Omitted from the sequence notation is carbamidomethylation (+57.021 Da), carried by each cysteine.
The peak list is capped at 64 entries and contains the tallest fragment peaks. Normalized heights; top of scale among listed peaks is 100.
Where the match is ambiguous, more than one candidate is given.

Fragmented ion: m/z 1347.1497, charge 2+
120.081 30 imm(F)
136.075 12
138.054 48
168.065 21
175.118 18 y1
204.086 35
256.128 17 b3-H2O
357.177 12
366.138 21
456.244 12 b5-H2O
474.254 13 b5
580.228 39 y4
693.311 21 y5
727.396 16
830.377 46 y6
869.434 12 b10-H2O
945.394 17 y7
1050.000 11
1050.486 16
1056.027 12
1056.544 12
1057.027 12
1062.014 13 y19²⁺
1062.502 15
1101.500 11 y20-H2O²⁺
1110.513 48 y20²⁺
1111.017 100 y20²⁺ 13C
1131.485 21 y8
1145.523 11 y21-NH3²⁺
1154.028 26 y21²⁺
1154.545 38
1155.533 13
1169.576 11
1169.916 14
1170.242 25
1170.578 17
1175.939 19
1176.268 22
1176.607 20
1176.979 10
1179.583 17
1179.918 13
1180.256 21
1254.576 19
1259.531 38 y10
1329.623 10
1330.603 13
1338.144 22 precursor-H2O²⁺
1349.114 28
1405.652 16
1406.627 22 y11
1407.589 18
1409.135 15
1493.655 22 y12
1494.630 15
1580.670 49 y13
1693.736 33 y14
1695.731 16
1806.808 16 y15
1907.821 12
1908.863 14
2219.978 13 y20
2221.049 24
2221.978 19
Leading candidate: VSSISPGSATLLSSFGAWDHICNMR
Est. probability: 90%
PTMs: only the fixed ones; Matched intensity: 49%; Source protein: Ubiquinone biosynthesis monooxygenase COQ6, mitochondrial (COQ6, Q9Y2Z9); Order not fixed by the main ion series: V1-I4, G7-T10, G16-A17, C22-M24

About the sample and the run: Organism(s): Homo sapiens. Experimental condition: extract: whole proteome; method: triplex SILAC (light/medium/heavy), basic reversed-phase fractionation, Q Exactive; silac mix: light lenalidomide 1 uM, medium lenalidomide 10 uM, heavy DMSO; fraction: 06. Digested with trypsin. MS2 fragmentation method: HCD.